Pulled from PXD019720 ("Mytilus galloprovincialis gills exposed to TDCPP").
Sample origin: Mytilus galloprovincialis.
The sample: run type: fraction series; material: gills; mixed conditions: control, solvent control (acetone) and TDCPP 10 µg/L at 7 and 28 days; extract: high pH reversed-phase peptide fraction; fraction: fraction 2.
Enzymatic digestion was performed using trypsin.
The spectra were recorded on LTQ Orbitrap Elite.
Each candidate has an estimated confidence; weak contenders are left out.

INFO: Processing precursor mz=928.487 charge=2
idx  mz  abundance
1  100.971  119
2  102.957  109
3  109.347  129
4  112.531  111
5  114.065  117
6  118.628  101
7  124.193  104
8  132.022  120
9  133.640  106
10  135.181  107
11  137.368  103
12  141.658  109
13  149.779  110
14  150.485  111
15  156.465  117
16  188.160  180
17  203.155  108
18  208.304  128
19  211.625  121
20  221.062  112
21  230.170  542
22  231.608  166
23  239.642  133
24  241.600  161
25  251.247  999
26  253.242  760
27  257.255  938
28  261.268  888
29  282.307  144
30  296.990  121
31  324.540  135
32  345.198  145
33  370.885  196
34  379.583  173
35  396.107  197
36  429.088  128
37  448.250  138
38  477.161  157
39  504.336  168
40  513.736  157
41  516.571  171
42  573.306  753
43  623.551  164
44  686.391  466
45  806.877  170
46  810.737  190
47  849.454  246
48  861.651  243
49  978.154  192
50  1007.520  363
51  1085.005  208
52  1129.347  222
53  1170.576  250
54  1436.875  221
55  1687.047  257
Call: [+229.1629]-DLDIYGTEESQK[+229.1629], 99%
Formula: C75[13C]8H132N16[15N]2O29
Explained intensity: 23%
Backbone bonds with an ion: 6 of 11
Protein's organism: Mytilus galloprovincialis
Peak annotations: 504.34 is y2, 1170.58 is y8, 345.20 is b1, 573.31 is b3, 686.39 is b4, 849.45 is b5, 1007.52 is b7, 230.17 is tag ion